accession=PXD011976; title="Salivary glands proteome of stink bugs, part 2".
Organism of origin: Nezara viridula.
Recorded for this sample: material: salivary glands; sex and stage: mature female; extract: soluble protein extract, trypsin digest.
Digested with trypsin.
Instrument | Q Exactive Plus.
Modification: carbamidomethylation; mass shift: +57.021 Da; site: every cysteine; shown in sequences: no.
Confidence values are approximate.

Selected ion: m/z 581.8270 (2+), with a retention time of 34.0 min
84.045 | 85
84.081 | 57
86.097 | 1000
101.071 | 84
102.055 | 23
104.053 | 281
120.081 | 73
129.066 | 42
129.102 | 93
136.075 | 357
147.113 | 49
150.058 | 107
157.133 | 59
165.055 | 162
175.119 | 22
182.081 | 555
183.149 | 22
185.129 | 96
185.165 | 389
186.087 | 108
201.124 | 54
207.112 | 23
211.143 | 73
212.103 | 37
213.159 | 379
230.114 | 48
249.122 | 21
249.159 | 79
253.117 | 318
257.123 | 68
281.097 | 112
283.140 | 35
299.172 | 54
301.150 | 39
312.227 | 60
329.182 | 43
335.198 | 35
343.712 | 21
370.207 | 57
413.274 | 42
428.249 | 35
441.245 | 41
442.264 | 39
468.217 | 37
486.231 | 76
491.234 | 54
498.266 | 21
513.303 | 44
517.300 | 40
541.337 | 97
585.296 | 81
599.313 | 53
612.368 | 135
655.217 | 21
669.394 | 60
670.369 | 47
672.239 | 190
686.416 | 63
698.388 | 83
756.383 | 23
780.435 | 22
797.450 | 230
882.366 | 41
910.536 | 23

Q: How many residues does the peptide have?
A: The peptide has 12 residues.

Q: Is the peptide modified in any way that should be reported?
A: No.

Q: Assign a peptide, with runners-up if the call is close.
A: VIVTGAAGQIAY (secure)

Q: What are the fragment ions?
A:
84.045	imm Q-NH3
86.097	imm L/I
101.071	imm Q
129.066	int. GA
136.075	imm Y
157.133	int. IA-CO
182.081	y1+
185.129	int. IA
185.165	a2+
186.087	int. GQ
201.124	int. VT
212.103	int. TGA-H2O
213.159	b2+
230.114	int. TGA
253.117	y2+
257.123	int. AGQ
299.172	int. GQI
301.150	int. TGAA
312.227	b3+
329.182	int. VTGA
370.207	int. AGQI
413.274	b4+
541.337	b6+
612.368	b7+
669.394	b8+
797.450	b9+
910.536	b10+

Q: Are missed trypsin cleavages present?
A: Zero.